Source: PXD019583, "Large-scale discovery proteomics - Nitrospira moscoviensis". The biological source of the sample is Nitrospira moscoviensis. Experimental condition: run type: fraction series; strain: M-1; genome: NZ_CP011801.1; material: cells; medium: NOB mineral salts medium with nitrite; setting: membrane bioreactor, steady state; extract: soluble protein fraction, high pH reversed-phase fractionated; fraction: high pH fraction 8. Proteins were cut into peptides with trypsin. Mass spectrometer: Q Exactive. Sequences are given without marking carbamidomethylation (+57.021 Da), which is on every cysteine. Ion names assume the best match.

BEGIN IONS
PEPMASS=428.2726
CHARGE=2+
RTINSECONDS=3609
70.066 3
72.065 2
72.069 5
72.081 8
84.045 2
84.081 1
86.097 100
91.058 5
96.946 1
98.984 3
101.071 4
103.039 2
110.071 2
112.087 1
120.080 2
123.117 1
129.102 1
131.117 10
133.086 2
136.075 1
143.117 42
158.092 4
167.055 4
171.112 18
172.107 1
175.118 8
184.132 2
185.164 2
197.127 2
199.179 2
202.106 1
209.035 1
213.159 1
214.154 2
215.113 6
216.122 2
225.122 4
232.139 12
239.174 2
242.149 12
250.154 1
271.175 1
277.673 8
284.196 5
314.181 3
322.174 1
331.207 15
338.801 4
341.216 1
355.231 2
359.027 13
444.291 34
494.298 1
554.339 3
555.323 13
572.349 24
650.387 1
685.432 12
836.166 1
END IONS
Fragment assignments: 175.118 is y1 +R; 232.139 is y2 +G; 331.207 is y3 +V; 444.291 is y4 +L; 572.349 is y5 +Q; 685.432 is y6 +L; 171.112 is b2 +GL; 284.196 is b3 +L; 158.092 is y1-NH3; 215.113 is y2-NH3; 314.181 is y3-NH3; 555.323 is y5-NH3; 143.117 is a2; 185.164 is internal LV-CO; 213.159 is internal LV; 214.154 is internal LQ-CO; 242.149 is internal LQ; 341.216 is internal QLV; 355.231 is internal LLQ; 72.081 is V immonium; 84.045 is Q-NH3 immonium; 86.097 is L/I immonium; 101.071 is Q immonium; 112.087 is R-NH3 immonium
Call: GLLQLVGR (confident)
Molecular formula: C38H70N12O10
Calculated mass: 854.5338 Da
Explained intensity: 77%
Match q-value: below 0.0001
Source protein: Small ribosomal subunit protein uS15 (rpsO, A0A0K2GIR7)
Precursor neutral mass: 854.531 Da
Order not fixed by the main ion series: G1-L2